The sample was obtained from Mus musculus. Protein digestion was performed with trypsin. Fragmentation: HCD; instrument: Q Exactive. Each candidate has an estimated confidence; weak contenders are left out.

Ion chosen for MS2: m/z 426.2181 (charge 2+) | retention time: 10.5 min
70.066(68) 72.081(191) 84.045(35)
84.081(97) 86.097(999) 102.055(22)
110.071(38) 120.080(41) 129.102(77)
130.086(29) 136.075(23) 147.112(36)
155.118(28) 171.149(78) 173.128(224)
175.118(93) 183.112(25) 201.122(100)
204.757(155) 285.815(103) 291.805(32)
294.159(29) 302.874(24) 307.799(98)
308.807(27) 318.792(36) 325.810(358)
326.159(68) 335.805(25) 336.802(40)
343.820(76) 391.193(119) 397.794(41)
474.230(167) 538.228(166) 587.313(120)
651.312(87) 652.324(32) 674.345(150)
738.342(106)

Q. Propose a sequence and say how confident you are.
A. LSIM[Oxidation]SER
Posterior probability: 99%
Close rivals: none

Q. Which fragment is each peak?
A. [(175.118, "y(1)+"), (391.193, "y(3)+"), (538.228, "y(4)+"), (651.312, "y(5)+"), (326.159, "y(5)++"), (738.342, "y(6)+"), (201.122, "b(2)+"), (474.230, "y(4)-CH4SO+"), (587.313, "y(5)-CH4SO+"), (294.159, "y(5)-CH4SO++"), (674.345, "y(6)-CH4SO+"), (183.112, "b(2)-H2O+"), (173.128, "a(2)+"), (84.045, "Imm-E-H2O"), (86.097, "Imm-L/I"), (102.055, "Imm-E")]

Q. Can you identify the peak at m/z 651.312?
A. The signal at m/z 651.312 corresponds to y(5)+, namely the last 5 residues (IMSER), charge 1+.

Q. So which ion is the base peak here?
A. m/z 86.097: Imm-L/I, the immonium ion of leucine or isoleucine.